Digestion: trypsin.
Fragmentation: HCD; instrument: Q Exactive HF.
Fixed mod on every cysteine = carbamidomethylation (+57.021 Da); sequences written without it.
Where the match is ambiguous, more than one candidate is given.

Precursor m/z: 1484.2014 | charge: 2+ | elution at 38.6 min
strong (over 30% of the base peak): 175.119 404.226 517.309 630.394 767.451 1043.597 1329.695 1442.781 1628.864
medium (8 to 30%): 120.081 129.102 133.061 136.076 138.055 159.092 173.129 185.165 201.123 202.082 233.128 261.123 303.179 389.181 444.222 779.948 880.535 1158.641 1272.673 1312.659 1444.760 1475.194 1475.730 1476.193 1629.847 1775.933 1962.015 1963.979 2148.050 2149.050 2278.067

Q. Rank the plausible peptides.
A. GFGSLNDEGEGEFWLGNDYLHLLTQR (99%)

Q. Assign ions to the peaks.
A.
  1329.695 y11
  767.451 y6
  1442.781 y12
  517.309 y4
  1043.597 y8
  630.394 y5
  404.226 y3
  1628.864 y13
  175.119 y1
  1775.933 y14
  1962.015 y16
  136.076 Y immonium
  120.081 F immonium
  2149.050 y18 iso1
  880.535 y7
  1158.641 y9
  159.092 W immonium
  1272.673 y10
  303.179 y2
  1312.659 y11-NH3
  2148.050 y18
  173.129 int SL-CO
  1475.194 parent-H2O++
  201.123 int SL
  444.222 b5-H2O